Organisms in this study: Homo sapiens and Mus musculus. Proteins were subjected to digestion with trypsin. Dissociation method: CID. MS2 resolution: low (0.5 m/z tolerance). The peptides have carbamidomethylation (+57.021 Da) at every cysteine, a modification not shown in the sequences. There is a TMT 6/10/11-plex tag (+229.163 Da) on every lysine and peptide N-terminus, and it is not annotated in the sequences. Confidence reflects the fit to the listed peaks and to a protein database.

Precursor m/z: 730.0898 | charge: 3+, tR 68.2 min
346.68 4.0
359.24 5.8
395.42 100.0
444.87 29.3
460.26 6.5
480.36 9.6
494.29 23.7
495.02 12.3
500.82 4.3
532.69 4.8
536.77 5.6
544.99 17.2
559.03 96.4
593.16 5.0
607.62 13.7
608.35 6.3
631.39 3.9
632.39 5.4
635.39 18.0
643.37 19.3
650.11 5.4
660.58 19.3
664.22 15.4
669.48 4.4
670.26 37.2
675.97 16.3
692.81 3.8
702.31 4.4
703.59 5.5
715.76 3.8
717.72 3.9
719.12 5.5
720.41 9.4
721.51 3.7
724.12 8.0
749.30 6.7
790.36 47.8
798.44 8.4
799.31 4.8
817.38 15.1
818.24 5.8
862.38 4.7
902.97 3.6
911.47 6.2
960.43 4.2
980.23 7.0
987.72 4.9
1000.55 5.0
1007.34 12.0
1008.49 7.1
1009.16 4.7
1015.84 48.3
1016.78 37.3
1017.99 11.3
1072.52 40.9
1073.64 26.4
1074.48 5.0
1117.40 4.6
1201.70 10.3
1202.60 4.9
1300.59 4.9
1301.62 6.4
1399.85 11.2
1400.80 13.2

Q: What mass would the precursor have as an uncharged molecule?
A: The expression (m/z − 1.00728) × 3 evaluates to 2187.248 Da.

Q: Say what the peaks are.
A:
ion	m/z
y6	862.38
y8	1072.52
y8++	536.77
y9	1201.70
y10	1300.59
y11	1399.85
b3++	395.42
b4++	444.87
b5	987.72
b5++	494.29
b6++	559.03
b7++	607.62
b8++	664.22
b9++	720.41
b10++	798.44
y8 13C	1073.64
y9 13C	1202.60

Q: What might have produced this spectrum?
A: SKDVVEPLLRPQWY
Confidence in the match: confident, 99%

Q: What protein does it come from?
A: Valine--tRNA ligase (VARS1, P26640, Homo sapiens), residues 666 to 679; it is shared, with other genes numbering 1.